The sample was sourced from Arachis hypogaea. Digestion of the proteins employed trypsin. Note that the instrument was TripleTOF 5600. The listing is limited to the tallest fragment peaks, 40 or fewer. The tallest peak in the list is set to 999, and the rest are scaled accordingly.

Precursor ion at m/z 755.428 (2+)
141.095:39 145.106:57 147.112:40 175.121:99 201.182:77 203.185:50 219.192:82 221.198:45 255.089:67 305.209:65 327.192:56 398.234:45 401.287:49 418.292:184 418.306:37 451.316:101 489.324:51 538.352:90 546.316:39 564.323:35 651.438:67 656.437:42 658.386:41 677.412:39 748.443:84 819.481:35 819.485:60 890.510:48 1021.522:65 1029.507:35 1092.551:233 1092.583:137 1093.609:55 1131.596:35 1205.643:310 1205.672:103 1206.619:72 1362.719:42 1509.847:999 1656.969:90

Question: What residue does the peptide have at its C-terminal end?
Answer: The residue is arginine (R).

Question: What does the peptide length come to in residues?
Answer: 10 amino acid residues.

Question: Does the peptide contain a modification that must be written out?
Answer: Yes. Present: an iTRAQ 8-plex tag on the N-terminus.

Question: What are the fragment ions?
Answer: y1 +R = 175.121, y3 +LL = 401.287, y5 +QE = 658.386, y8 +SFE = 1021.522, y9 +A = 1092.583, b1 +(itraq8)-I = 418.292, b7-NH3 = 1092.551, b8-NH3 = 1205.643, parent = 1509.847

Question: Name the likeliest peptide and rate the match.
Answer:
  (itraq8)-IASFEQELLR | 0.99

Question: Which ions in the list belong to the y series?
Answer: y1, y3, y5, y8 and y9.

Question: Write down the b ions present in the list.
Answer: b1.

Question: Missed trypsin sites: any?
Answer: No missed cleavages.